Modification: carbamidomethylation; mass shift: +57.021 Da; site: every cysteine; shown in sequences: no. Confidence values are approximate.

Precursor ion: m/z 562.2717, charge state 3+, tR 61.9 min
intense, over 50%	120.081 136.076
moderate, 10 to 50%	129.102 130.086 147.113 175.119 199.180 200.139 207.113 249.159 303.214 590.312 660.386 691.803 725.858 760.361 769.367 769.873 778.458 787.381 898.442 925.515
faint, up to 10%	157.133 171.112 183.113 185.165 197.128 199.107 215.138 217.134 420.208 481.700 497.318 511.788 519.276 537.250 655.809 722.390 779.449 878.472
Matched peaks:
120.081 → immonium F
136.076 → immonium Y
175.119 → y1
303.214 → y2
769.873 → y14²⁺ iso1
769.367 → y14²⁺
725.858 → y13²⁺
207.113 → a2
760.361 → y14-H2O²⁺
171.112 → internal-IG
Possible identities:
  FSGGSAIIGYYLDKR, carrying a calcium ion in place of two protons (+37.947 Da) at an undetermined site, probability 35%
  something else, probability 65%

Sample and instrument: Taxonomy: Mus musculus. Cleaved with trypsin. The fragmentation method was HCD, and the measurements were made on Q Exactive HF.